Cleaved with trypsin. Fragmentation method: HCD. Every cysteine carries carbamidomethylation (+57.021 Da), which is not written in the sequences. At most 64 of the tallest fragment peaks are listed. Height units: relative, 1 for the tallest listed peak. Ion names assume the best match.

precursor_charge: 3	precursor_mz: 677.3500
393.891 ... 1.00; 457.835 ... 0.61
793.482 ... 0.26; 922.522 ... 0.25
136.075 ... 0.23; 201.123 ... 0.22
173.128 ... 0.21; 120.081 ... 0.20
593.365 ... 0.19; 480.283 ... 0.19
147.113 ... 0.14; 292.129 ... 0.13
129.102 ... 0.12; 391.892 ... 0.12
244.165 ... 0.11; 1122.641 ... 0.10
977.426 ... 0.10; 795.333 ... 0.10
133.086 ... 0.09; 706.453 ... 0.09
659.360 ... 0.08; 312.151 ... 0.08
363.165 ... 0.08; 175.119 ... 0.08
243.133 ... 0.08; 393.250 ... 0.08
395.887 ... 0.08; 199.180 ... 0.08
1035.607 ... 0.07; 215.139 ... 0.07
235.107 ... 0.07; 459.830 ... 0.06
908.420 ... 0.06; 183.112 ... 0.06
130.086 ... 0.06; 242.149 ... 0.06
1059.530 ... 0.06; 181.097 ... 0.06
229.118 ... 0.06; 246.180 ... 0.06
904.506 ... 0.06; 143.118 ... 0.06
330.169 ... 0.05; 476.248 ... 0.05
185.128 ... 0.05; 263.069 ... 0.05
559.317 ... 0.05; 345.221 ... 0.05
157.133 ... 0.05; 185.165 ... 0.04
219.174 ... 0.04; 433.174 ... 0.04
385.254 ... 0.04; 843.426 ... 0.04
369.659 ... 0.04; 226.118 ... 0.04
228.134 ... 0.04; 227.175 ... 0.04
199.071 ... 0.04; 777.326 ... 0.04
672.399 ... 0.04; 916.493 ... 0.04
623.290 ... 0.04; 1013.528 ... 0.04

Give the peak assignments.
imm. F	120.081
y1-H2O	129.102
y1-NH3	130.086
imm. Y	136.075
y1	147.113
y2	246.180
b2	292.129
b3	363.165
y3	393.250
internal-LM[+15.9949]DG	433.174
b4	476.248
y4	480.283
y5	593.365
b5	623.290
y6	706.453
b7-H2O	777.326
y7	793.482
b7	795.333
y8-H2O	904.506
b8	908.420
y8	922.522
b9-H2O	977.426
y9	1035.607
y10	1122.641

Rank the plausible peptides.
YQALM[+15.9949]DGLSLESLLSFVK
Certainty: 99%